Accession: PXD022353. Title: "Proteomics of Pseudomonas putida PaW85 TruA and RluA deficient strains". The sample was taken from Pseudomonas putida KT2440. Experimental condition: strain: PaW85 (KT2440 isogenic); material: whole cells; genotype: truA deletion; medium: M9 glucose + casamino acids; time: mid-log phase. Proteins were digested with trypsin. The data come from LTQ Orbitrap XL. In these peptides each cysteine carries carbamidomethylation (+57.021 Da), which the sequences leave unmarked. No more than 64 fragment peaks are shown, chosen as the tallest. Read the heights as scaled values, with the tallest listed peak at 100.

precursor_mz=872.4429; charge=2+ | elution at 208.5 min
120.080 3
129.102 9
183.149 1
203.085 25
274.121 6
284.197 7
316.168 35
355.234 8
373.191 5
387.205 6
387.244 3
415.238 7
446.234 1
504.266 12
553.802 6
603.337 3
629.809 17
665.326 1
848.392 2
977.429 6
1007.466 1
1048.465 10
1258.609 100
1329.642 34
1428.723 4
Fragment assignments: y4 = 446.234; y7 = 848.392; y8 = 977.429; y9 = 1048.465; y11 = 1258.609; y11^2 = 629.809; y12 = 1329.642; y12^2 = 665.326; y13 = 1428.723; b2 = 203.085; b3 = 316.168; b4 = 415.238; a4 = 387.244; internal CI = 274.121; internal ALV = 284.197; internal ALVA = 355.234
Leading candidate: MALVAPLAECIEAAER
Posterior probability: 0.99
Formula: C74H126N20O24S2 | Calculated monoisotopic mass: 1742.8695 Da | Precursor mass error: +1.0 ppm | Intensity explained: 85% | Bonds covered: 8 of 15 | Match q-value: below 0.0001 | Protein match: N-succinyl-L,L-diaminopimelate aminotransferase alternative (dapC, Q88MI3) | Position in protein: 375-390 | Stretches of unproven order: M1-A2, P6-L7, C10-E12, A13-R16